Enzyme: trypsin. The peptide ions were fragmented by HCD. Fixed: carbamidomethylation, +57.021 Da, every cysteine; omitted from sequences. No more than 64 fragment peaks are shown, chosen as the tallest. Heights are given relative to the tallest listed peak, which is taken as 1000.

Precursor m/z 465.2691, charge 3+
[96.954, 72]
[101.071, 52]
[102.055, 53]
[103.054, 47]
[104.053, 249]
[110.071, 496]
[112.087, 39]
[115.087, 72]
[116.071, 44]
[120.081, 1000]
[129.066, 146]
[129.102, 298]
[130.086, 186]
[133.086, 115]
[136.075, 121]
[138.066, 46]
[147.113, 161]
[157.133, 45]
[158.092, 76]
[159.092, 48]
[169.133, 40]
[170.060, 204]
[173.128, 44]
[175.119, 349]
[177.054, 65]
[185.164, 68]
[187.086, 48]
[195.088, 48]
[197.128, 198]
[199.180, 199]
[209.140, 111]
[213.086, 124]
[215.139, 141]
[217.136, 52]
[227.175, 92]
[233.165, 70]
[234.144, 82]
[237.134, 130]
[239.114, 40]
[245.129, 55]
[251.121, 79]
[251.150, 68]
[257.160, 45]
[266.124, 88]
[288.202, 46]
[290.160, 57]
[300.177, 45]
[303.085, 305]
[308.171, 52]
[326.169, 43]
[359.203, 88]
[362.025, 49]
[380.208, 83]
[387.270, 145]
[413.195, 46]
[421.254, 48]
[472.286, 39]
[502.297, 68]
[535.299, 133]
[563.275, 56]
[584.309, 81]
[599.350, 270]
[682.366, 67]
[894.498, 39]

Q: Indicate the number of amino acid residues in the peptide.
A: 12 residues long.

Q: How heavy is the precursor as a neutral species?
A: 1392.785 Da = 3 × (m/z − 1.00728).

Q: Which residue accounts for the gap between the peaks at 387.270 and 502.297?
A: The peaks are 115.027 apart, matching aspartate (D) with residue mass 115.027.

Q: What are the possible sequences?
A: HVALNFLPDLVR
Confidence: 99%

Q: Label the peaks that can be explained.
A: 120.081 -> immonium F | 110.071 -> immonium H | 175.119 -> y1 | 599.350 -> y5 | 387.270 -> y3 | 535.299 -> b5 | 237.134 -> b2 | 213.086 -> internal-PD | 209.140 -> a2 | 158.092 -> y1-17 | 502.297 -> y4 | 682.366 -> b6 | 290.160 -> b3-18 | 308.171 -> b3 | 421.254 -> b4 | 300.177 -> y5(2+) | 257.160 -> y2-17 | 326.169 -> internal-LPD | 112.087 -> immonium R-17